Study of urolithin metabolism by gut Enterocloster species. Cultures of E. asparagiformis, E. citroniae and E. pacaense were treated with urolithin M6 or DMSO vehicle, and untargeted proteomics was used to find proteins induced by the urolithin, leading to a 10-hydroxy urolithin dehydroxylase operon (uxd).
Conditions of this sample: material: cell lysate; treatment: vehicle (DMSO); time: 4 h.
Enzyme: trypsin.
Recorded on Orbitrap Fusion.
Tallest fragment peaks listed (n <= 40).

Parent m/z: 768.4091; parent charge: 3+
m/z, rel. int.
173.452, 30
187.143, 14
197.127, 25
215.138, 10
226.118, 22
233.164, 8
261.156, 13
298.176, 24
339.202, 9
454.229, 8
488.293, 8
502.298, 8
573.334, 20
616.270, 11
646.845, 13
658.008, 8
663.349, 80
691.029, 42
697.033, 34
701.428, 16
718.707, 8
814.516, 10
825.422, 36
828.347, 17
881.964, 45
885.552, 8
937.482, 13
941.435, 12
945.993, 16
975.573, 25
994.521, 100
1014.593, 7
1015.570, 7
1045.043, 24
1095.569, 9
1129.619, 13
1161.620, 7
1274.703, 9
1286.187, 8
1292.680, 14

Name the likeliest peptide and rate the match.
ITTPQIDELYDEALKAGALGGK (prob. 99%)

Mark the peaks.
m/z 187.143: a2
m/z 197.127: b2-H2O
m/z 215.138: b2
m/z 226.118: internal PQ
m/z 261.156: y3
m/z 298.176: b3-H2O
m/z 339.202: internal PQI
m/z 454.229: internal PQID
m/z 502.298: y6
m/z 573.334: y7
m/z 646.845: y13++
m/z 663.349: y19+++
m/z 697.033: y20+++
m/z 701.428: y8
m/z 814.516: y9
m/z 825.422: y16++
m/z 881.964: y17++
m/z 885.552: y10
m/z 937.482: y18-NH3++
m/z 945.993: y18++
m/z 994.521: y19++
m/z 1014.593: y11
m/z 1045.043: y20++
m/z 1095.569: y21++
m/z 1129.619: y12
m/z 1292.680: y13